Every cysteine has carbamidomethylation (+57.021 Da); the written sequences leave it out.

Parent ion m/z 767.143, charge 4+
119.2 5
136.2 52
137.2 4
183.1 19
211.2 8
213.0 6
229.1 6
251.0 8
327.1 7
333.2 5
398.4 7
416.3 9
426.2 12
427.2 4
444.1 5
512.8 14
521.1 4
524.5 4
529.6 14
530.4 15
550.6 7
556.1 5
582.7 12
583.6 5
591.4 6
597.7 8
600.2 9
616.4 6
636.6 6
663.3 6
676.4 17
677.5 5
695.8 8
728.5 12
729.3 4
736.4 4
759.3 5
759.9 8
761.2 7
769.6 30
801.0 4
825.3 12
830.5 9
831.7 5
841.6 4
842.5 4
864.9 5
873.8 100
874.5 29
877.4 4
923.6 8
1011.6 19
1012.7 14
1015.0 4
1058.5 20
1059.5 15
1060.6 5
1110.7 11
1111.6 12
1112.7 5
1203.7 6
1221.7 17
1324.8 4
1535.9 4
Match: N[Deamidated]GDKLATELDYVPLPDNVVGLIHEEWK - high
Mods: deamidation on N1
Molecular formula: C139H213N33O45
Matched intensity: 54%
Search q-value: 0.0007
Neutral mass: 3064.543 Da
Marked peaks:
mz,ion
333.2,y2
591.4,y4
728.5,y5
841.6,y6
1011.6,y8
1110.7,y9
556.1,y9 2+
1535.9,y13
512.8,y13 3+
825.3,y14 2+
550.6,y14 3+
873.8,y15 2+
416.3,b4
529.6,b5
600.2,b6
830.5,b8
1058.5,b10
1221.7,b11
398.4,b4-H2O
1203.7,b11-H2O
136.2,Imm-Y
729.3,y5 M+1
831.7,b8 M+1
1012.7,y8 M+1
1059.5,b10 M+1

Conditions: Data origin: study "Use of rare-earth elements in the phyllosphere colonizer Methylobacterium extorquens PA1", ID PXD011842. Sample species: Methylorubrum extorquens PA1. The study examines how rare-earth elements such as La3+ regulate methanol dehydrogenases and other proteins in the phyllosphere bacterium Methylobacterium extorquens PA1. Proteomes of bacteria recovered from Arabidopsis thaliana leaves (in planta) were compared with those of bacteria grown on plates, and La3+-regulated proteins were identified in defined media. Sample conditions: strain: PA1; material: bacterial cells. For digestion, trypsin was used. Acquired on Orbitrap Fusion with HCD. MS2 resolution: low (0.5 m/z tolerance).